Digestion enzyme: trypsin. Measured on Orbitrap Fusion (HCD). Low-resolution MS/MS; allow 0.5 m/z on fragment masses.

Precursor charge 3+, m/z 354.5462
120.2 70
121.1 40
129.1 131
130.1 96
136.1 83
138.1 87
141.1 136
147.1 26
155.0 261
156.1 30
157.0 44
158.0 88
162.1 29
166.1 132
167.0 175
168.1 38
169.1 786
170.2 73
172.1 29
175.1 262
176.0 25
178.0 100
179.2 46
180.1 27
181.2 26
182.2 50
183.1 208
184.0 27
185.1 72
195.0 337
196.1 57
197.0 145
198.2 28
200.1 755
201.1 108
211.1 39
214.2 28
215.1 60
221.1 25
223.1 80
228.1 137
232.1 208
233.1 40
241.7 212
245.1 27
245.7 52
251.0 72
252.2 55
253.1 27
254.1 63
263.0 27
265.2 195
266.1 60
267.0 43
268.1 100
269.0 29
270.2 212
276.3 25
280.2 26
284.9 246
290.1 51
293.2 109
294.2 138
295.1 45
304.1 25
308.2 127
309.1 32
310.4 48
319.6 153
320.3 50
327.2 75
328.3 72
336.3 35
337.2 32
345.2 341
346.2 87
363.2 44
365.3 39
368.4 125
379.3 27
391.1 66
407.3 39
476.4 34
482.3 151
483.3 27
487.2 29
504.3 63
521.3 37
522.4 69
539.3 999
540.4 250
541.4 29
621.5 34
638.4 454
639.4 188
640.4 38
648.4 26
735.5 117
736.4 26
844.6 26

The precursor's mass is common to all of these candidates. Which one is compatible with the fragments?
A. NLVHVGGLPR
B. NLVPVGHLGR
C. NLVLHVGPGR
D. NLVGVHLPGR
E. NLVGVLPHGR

The answer is B.

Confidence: 0.99
Labelled peaks:
- y5, 539.3
- a2, 200.1
- y6, 638.4
- y3, 345.2
- y1, 175.1
- y5 M+1, 540.4
- y5(2+), 270.2
- y4(2+), 241.7
- y2, 232.1
- y6 M+1, 639.4
- y6(2+), 319.6
- y4, 482.3
- b2, 228.1
- y7(2+), 368.4
- y7, 735.5
- b2-NH3, 211.1
- y4 M+1, 483.3
- y7 M+1, 736.4